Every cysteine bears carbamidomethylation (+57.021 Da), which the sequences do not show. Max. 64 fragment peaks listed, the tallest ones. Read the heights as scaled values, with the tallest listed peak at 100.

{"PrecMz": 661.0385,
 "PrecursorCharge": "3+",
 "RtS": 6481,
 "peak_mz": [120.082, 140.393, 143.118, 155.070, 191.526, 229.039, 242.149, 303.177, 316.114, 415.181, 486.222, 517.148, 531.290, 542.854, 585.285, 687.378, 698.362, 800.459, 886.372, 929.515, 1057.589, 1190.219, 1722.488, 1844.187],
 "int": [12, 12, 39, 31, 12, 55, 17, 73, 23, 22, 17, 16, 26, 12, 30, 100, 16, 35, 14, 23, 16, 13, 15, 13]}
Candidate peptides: {"AVDEAVILLQEIGVLDQR": "99%"}
Mods: none
Chemical formula: C87H149N23O29
Error: +2.3 ppm
Explained intensity: 66%
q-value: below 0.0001
Peaks accounted for:
| m/z | ion |
|---|---|
| 687.378 | y6 |
| 303.177 | y2 |
| 143.118 | a2 |
| 800.459 | y7 |
| 585.285 | b6 |
| 531.290 | y4 |
| 929.515 | y8 |
| 316.114 | int. DEA |
| 415.181 | b4 |
| 242.149 | int. LQ |
| 486.222 | b5 |
| 698.362 | b7 |

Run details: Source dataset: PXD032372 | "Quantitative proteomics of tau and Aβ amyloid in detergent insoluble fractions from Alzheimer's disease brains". This sample is of Homo sapiens origin. Proteolysis was carried out with trypsin. Spectra from Orbitrap Eclipse, fragmentation method HCD.